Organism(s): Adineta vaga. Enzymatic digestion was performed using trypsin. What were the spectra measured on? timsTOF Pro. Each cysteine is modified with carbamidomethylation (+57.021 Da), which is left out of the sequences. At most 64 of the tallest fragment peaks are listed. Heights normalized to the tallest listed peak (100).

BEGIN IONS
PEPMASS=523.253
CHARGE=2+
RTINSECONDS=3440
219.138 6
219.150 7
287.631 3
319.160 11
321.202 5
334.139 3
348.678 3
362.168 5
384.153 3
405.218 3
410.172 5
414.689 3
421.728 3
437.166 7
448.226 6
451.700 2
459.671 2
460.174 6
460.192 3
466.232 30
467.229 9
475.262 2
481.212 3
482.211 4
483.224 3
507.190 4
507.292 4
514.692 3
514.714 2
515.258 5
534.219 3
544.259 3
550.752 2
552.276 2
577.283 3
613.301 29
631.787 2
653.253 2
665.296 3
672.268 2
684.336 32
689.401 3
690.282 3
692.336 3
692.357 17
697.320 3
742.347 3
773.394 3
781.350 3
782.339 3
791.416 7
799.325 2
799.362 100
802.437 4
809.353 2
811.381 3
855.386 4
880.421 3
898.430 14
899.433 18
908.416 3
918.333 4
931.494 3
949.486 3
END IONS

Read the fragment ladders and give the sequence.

The precursor appears at m/z 523.253 with charge 2+; its neutral mass is 1044.491 Da.

With water plus a proton (19.018) as the starting point, the y ladder from the C-terminus reads:
y? 319.160: +300.142 = perhaps H + Y, or N + W (order unknown)
y? 466.232: +147.072 = F
y? 613.301: +147.069 = F
y? 684.336: +71.035 = A
y? 799.362: +115.026 = D
y? 898.430: +99.068 = V
From the final y ion to the full peptide (MH+): 147.07 = F

So far the sequence reads FVDAFF[300.142 Da], with masses in place of the unread parts.

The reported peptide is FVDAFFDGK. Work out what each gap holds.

Gap 300.142 -> DGK (300.143)
Its calculated mass is 1044.492 Da, and the precursor gives 1044.491.

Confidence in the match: 0.99
Labelled peaks:
y3: 319.160
y4: 466.232
y5: 613.301
y6: 684.336
y7: 799.362
y8: 898.430
b3: 362.168
y4-H2O: 448.226
y7-H2O: 781.350
y7-NH3: 782.339
y8-H2O: 880.421
a2: 219.150
internal DAF: 334.139
internal FFD: 410.172
internal DAFF: 481.212